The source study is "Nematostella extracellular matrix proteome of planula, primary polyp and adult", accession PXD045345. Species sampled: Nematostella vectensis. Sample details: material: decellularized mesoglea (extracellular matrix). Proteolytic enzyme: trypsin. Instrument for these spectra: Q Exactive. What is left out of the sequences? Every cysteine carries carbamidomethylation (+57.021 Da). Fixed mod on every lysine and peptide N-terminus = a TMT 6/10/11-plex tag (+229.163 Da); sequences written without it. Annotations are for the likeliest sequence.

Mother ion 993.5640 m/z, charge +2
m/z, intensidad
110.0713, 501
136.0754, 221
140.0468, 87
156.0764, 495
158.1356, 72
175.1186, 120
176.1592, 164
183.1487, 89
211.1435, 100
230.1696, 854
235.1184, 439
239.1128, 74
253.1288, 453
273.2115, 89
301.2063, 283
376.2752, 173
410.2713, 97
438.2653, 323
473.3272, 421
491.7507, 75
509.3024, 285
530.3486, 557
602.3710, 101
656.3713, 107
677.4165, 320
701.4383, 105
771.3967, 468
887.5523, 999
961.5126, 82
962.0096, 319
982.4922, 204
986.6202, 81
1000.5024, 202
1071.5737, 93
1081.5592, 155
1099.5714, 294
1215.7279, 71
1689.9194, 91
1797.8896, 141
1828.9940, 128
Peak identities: 376.2752 -> y_1, 473.3272 -> y_2, 530.3486 -> y_3, 677.4165 -> y_4, 887.5523 -> y_6, 986.6202 -> y_7, 1215.7279 -> y_9, 301.2063 -> b_1, 438.2653 -> b_2, 509.3024 -> b_3, 656.3713 -> b_4, 771.3967 -> b_5, 1000.5024 -> b_7, 1099.5714 -> b_8, 982.4922 -> b_7-H2O, 491.7507 -> b_7-H2O(2+), 1081.5592 -> b_8-H2O, 273.2115 -> a_1, 410.2713 -> a_2, 1071.5737 -> a_8, 183.1487 -> int(PL-CO), 211.1435 -> int(PL), 110.0713 -> immonium H, 230.1696 -> intact tag
Candidates, best first:
1. AHAFDQTVPLFGPK	confident
Chemical formula: C88[13C]8H146N20[15N]2O23 | Calculated monoisotopic mass: 1985.1140 Da | Mass error: -0.3 ppm | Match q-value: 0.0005 | Protein match: Uncharacterized protein (NEMVEDRAFT_v1g200105, A7RPE6) | Position in protein: 1230-1243 | Organism: Nematostella vectensis | Observed mass: 1985.113 Da